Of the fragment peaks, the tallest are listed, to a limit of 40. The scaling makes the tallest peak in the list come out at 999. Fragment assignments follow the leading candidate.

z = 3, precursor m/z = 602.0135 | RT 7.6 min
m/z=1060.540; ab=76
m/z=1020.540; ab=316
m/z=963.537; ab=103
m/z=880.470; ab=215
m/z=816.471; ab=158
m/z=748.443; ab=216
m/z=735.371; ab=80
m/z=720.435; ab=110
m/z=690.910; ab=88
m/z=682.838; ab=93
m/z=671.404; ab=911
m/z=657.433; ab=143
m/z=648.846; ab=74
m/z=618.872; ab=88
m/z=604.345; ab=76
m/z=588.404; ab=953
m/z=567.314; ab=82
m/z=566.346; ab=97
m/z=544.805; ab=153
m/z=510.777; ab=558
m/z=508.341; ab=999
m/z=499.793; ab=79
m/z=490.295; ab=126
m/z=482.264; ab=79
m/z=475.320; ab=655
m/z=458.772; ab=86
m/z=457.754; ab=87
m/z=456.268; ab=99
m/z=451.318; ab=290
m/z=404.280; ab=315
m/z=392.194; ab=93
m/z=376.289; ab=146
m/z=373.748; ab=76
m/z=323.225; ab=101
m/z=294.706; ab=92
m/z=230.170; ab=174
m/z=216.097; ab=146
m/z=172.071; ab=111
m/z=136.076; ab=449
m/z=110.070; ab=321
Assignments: 136.08 Y immonium | 172.07 int. NG | 216.10 int. TN | 376.29 a1+ | 404.28 b1+ | 451.32 y1+ | 475.32 b2+ | 508.34 y2+ | 588.40 b3+ | 671.40 y3+ | 720.44 a4+ | 748.44 b4+ | 963.54 b6+ | 1020.54 b7+
Sequence: [TMTpro]-VAIC[Carbamidomethyl]TNGLYGK[TMTpro]
P(correct): 99%
Runners-up: none close
Mods: a TMTpro tag on the N-terminus, carbamidomethylation on C4 and a TMTpro tag on K11; Theoretical neutral mass: 1803.0210 Da; Mass error: -1.3 ppm; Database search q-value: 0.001; Source protein: Receptor-type tyrosine-protein phosphatase zeta (PTPRZ1, P23471); Residues: 389-399; Specificity: one end was not made by the enzyme

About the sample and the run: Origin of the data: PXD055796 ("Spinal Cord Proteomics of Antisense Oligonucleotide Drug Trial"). The sample under study is from Homo sapiens. The sample: run type: fraction series; material: spinal cord tissue; extract: high-pH reversed-phase peptide fraction; fraction: 23. The digestion used trypsin. The instrument in this experiment was Orbitrap Astral; ions were fragmented by HCD.